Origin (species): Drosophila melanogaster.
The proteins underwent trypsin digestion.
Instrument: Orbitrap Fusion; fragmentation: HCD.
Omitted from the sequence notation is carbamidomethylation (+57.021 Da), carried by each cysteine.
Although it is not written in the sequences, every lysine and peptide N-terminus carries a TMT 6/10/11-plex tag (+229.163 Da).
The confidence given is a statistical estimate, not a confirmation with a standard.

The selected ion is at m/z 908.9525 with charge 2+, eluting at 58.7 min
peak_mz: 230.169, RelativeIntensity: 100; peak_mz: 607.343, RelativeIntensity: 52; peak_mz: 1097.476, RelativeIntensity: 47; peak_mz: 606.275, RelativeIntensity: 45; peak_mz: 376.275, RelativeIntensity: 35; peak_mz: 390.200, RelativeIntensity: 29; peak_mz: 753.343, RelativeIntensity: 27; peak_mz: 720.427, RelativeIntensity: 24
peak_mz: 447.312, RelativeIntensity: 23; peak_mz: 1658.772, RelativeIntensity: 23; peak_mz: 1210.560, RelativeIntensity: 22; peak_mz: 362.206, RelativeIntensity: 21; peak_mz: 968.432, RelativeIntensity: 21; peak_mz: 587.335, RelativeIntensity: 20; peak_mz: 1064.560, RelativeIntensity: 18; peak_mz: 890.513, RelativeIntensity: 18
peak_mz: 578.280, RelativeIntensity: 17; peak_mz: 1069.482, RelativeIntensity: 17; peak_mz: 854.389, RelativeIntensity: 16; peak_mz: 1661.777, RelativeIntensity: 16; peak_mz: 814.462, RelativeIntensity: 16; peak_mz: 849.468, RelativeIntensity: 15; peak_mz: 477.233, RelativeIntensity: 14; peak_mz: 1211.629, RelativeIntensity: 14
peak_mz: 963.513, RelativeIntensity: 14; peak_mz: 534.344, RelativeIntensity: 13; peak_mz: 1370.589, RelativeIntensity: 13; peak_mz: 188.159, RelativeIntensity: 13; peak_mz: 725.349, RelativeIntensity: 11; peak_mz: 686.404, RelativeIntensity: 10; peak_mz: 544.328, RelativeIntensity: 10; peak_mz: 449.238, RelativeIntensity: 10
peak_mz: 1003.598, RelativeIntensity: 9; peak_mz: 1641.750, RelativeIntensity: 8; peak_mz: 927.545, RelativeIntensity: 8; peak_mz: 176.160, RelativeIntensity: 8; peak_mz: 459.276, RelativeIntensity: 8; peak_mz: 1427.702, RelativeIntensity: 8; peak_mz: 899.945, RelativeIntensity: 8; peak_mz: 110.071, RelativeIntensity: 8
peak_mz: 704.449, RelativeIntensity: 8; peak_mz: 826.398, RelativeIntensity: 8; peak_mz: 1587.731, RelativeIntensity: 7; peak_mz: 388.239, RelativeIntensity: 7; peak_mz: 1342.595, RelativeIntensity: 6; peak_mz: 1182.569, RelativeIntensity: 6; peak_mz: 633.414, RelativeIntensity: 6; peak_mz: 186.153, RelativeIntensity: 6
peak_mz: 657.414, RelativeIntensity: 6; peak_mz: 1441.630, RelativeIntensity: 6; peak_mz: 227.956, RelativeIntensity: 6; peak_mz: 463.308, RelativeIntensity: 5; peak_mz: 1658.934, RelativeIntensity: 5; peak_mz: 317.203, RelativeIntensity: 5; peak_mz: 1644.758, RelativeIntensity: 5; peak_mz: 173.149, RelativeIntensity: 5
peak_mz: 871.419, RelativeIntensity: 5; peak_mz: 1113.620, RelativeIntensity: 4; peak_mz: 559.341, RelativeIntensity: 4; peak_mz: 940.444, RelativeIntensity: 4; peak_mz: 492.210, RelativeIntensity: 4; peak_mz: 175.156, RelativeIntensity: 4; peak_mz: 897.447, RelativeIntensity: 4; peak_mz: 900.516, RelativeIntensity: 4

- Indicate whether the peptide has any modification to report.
  No, nothing to report.

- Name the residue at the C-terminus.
  Lysine, K.

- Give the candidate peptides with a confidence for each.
  CSEFTNEICAK (prob. 0.99)

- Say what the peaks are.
  376.275  y1
447.312  y2
607.343  y3
720.427  y4
849.468  y5
963.513  y6
1064.560  y7
1211.629  y8
1427.702  y10
390.200  b1
477.233  b2
606.275  b3
753.343  b4
854.389  b5
968.432  b6
1097.476  b7
1210.560  b8
1370.589  b9
1441.630  b10
362.206  a1
449.238  a2
578.280  a3
725.349  a4
826.398  a5
940.444  a6
1069.482  a7
1182.569  a8
1342.595  a9
899.945  precursor-18(2+)
492.210  internal-EFTN
230.169  whole tag

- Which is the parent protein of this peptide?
  Probable isocitrate dehydrogenase [NAD] subunit alpha, mitochondrial (Idh3a, Q9VWH4), residues 366 to 376.

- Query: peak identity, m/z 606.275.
  The m/z 606.275 peak is b3, meaning the first 3 residues (CSE), charge 1+.

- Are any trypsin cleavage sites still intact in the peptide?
  No site was missed.